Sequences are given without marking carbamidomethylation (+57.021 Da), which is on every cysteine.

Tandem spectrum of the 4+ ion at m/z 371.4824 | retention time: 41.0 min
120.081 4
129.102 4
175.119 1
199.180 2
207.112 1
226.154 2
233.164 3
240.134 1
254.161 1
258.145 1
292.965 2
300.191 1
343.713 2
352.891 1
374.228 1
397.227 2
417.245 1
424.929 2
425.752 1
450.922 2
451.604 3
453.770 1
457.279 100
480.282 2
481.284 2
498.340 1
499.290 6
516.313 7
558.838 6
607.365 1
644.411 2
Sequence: IPRPLIMIRAFR
Probability: 99%
Mods: none
Molecular formula: C69H119N21O13S
Share of listed intensity explained: 71%
Residues the ladder does not order: P4-L5, M7-F11
Peak assignments:
120.081 4 imm F
129.102 4 n/a
175.119 1 y1
199.180 2 n/a
207.112 1 n/a
226.154 2 n/a
233.164 3 n/a
240.134 1 n/a
254.161 1 int PR
258.145 1 n/a
292.965 2 n/a
300.191 1 n/a
343.713 2 n/a
352.891 1 n/a
374.228 1 n/a
397.227 2 y6^2+
417.245 1 n/a
424.929 2 y10^3+
425.752 1 n/a
450.922 2 n/a
451.604 3 n/a
453.770 1 y7^2+
457.279 100 y11^3+
480.282 2 n/a
481.284 2 n/a
498.340 1 n/a
499.290 6 n/a
516.313 7 n/a
558.838 6 y9^2+
607.365 1 n/a
644.411 2 n/a

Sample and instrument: Sample details: run type: standard. These are HCD spectra. The sample consists of synthetic peptides.